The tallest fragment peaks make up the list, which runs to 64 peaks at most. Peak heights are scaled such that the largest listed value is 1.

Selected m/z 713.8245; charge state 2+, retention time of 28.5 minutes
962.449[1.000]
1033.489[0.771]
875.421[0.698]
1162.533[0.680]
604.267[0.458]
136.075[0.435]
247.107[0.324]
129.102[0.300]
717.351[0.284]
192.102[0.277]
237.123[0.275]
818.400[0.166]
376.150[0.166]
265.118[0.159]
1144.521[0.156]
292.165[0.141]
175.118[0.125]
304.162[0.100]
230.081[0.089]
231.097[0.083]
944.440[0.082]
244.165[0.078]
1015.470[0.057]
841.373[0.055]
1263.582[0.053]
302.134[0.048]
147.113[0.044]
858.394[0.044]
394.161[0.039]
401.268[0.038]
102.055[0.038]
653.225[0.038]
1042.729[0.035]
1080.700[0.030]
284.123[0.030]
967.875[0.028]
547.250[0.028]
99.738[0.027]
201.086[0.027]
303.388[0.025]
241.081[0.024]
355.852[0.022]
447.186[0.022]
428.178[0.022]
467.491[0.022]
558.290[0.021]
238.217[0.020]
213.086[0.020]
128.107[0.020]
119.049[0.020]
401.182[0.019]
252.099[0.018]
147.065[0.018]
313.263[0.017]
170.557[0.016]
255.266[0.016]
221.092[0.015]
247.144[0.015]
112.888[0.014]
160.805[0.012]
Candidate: YTEASGTLGNEER
Confidence: 99%
Next best: none found
Modified residues: none
Monoisotopic mass: 1425.6372 Da
Precursor error: -1.9 ppm
Explained intensity: 81%
Protein's organism: Schistosoma mansoni
Marked peaks:
Imm-E	102.055
Imm-Y	136.075
y1	175.118
int(EA)	201.086
int(TE-H2O)	213.086
int(TE)	231.097
a2	237.123
b2-H2O	247.107
b2	265.118
int(TEA-H2O)	284.123
int(TEA)	302.134
y2	304.162
b3-H2O	376.150
b3	394.161
b4-H2O	447.186
y4	547.250
y5	604.267
y6	717.351
y7	818.400
y8-NH3	858.394
y8	875.421
y9-H2O	944.440
y9	962.449
y10-H2O	1015.470
y10	1033.489
y11-H2O	1144.521
y11	1162.533
y12	1263.582

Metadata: The sample was obtained from Schistosoma mansoni. Sample conditions: material: esophageal fragment of adult worm; time: adult, 45 days after mouse infection. Cleavage enzyme: trypsin. The mass spectrometer used for acquisition was Q Exactive HF.